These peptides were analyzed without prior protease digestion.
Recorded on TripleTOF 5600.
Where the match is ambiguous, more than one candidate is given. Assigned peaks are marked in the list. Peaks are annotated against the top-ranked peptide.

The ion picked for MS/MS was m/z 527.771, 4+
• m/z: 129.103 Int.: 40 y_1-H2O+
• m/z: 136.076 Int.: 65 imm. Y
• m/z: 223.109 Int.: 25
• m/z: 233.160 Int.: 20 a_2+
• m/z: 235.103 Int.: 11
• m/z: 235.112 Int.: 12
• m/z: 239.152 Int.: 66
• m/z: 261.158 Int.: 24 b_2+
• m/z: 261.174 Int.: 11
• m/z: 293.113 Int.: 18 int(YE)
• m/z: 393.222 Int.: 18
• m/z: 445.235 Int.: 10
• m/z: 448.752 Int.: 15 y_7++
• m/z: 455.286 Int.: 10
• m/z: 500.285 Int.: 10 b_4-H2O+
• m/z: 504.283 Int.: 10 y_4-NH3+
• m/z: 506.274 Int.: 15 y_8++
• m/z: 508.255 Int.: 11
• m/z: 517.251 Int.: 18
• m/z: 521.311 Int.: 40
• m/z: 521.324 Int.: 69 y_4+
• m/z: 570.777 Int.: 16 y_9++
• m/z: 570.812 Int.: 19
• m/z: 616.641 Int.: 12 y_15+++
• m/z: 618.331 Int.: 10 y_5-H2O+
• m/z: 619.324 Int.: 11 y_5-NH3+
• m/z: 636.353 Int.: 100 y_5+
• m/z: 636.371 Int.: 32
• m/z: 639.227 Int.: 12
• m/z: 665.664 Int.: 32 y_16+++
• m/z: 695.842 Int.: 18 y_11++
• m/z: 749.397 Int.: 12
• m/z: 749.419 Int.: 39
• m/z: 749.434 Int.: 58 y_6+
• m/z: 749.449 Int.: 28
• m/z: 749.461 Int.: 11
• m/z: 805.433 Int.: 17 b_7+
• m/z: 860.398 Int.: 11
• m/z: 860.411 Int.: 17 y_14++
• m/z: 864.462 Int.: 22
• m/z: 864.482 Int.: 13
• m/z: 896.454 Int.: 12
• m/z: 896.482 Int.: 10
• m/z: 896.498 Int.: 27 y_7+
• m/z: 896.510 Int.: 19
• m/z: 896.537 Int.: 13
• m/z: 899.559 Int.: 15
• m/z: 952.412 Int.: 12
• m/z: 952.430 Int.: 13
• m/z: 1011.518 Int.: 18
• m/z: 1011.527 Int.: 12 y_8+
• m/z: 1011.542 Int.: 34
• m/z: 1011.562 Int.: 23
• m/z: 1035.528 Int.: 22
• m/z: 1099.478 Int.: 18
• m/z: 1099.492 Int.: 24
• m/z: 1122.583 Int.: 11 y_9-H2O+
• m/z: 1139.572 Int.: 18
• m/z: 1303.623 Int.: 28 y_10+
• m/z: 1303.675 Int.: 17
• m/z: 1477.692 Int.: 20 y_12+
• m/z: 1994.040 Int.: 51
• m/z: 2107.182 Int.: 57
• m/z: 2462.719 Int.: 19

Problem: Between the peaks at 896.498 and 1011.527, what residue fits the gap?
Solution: The observed gap, 115.029, agrees with the residue mass of aspartate (D), 115.027.

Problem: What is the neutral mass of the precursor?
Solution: 2107.055 Da, found by subtracting 1.00728 from the m/z and multiplying the difference by 4.

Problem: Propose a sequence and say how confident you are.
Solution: IFKELSSYEDFLDARFK (0.99)

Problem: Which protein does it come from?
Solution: Leucyl-cystinyl aminopeptidase (LNPEP, Q9UIQ6), residues 501 to 517.

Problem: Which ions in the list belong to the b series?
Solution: b2 and b7.

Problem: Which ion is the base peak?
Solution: At m/z 636.353 the ion is y_5+, which denotes the last 5 residues (DARFK), charge 1+.